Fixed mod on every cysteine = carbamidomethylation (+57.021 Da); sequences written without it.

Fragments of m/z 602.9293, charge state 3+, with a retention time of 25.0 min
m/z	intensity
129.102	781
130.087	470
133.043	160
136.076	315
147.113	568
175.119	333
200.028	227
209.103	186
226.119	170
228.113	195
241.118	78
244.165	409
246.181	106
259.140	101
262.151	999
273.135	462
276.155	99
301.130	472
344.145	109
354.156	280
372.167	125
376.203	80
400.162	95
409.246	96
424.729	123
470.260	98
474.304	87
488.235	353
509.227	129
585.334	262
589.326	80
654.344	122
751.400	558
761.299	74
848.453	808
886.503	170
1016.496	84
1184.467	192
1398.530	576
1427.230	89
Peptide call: HYAHIDCPGHADYVK plus an aluminium ion in place of three protons (+23.958 Da), site not determined
Conf.: 90%
Runners-up: -
Precursor neutral mass: 1805.766 Da
Fragment matches:
mz,ion
129.10,y1-18
130.09,y1-17
133.04,immonium C(cam)
136.08,immonium Y
147.11,y1
246.18,y2
273.14,a2
301.13,b2
354.16,b3-18
372.17,b3
409.25,y3
509.23,b4
761.30,b6
1398.53,b12

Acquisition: Sample conditions: organism: Treponema phagedenis; material: cell pellet. The sample was digested using trypsin. Measured on Q Exactive.